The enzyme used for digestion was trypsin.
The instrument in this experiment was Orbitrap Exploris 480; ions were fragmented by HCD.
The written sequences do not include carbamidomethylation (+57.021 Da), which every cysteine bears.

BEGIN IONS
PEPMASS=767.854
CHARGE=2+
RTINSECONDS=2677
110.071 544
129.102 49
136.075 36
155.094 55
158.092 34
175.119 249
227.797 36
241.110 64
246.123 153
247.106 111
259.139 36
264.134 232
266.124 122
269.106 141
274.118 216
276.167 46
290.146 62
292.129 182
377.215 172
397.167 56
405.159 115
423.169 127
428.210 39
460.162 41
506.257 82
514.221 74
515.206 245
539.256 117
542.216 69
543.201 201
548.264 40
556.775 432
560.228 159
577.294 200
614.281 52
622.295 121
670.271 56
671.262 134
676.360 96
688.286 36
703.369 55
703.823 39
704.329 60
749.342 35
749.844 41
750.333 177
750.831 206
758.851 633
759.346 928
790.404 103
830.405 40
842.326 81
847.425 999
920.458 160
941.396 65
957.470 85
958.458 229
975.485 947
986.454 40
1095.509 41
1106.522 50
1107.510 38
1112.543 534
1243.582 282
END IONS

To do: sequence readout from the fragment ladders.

The precursor, m/z 767.854 with charge state 2+, has neutral mass 1533.693 Da.

Start at 19.018 (water plus a proton) and follow the y series from the C-terminus:
y1 175.119: +156.101 = R
y2 276.167: +101.048 = T
y3 377.215: +101.048 = T
y4 506.257: +129.042 = E
y5 577.294: +71.037 = A
y6 676.360: +99.066 = V
y7 790.404: +114.044 = N
y8 847.425: +57.021 = G
y9 975.485: +128.060 = Q
y10 1112.543: +137.058 = H
y11 1243.582: +131.039 = M
From the last y ion to the intact peptide (MH+): 291.12 = maybe Q + Y; order not shown

With a proton (1.007) as the starting point, the b ladder from the N-terminus reads:
b2 292.129: +291.122 = maybe Q + Y; order not shown
b3 423.169: +131.040 = M
b4 560.228: +137.059 = H
b5 688.286: +128.058 = Q

Together the steps give (291.122 Da)MHQGNVAETTR, with each open stretch written as its mass.

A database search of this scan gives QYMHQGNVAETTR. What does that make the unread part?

- QY: calculated 291.122, observed 291.122
The whole peptide comes to 1533.699 Da, against 1533.693 measured.

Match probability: 0.99
Peak labels: y1 = 175.119, y2 = 276.167, y3 = 377.215, y4 = 506.257, y5 = 577.294, y6 = 676.360, y7 = 790.404, y8 = 847.425, y9 = 975.485, y10 = 1112.543, y10(2+) = 556.775, y11 = 1243.582, y11(2+) = 622.295, y12(2+) = 703.823, b2 = 292.129, b3 = 423.169, b4 = 560.228, b5 = 688.286, y1-NH3 = 158.092, y2-NH3 = 259.139, y8-NH3 = 830.405, y9-H2O = 957.470, y9-NH3 = 958.458, y10-NH3 = 1095.509, y10-NH3(2+) = 548.264, b2-H2O = 274.118, b3-H2O = 405.159, b4-H2O = 542.216, b4-NH3 = 543.201, b5-H2O = 670.271, b5-NH3 = 671.262, b7-NH3 = 842.326, b8-NH3 = 941.396, a2 = 264.134, prec-H2O(2+) = 758.851, prec-NH3(2+) = 759.346, int(MH-CO) = 241.110, int(HQ) = 266.124, int(MH) = 269.106, int(MHQ) = 397.167, imm H = 110.071, imm Y = 136.075, y12(2+) isotope = 704.329